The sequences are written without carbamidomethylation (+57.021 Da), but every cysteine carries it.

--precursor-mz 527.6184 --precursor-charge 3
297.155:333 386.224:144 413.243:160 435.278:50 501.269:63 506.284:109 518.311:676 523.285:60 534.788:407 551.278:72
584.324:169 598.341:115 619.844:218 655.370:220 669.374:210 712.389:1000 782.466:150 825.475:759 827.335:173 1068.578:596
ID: GDGIAVGWLGHPVFR, firm, 99%
Formula: C74H109N21O18
Calculated monoisotopic mass: 1579.8259 Da
Precursor error: +4.7 ppm
Explained intensity: 76%
Backbone bonds with an ion: 8 of 14
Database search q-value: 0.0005
Protein's organism: Arabidopsis thaliana
Specificity: one end was not made by the enzyme
Annotated peaks: [(518.311, "y4"), (655.370, "y5"), (712.389, "y6"), (825.475, "y7"), (413.243, "y7^2+"), (506.284, "y8^2+"), (1068.578, "y9"), (534.788, "y9^2+"), (584.324, "y10^2+"), (619.844, "y11^2+")]

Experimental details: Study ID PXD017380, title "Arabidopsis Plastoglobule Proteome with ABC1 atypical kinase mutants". Taxonomy: Arabidopsis thaliana. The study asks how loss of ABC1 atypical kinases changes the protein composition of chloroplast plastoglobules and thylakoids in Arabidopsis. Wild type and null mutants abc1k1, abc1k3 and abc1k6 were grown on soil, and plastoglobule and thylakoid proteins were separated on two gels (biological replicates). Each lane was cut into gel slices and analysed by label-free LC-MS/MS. Sample details: strain: Col-0; time: 2.5 weeks growth; medium: soil, 16 hour photoperiod. Protease for the digest: trypsin. Run on Q Exactive.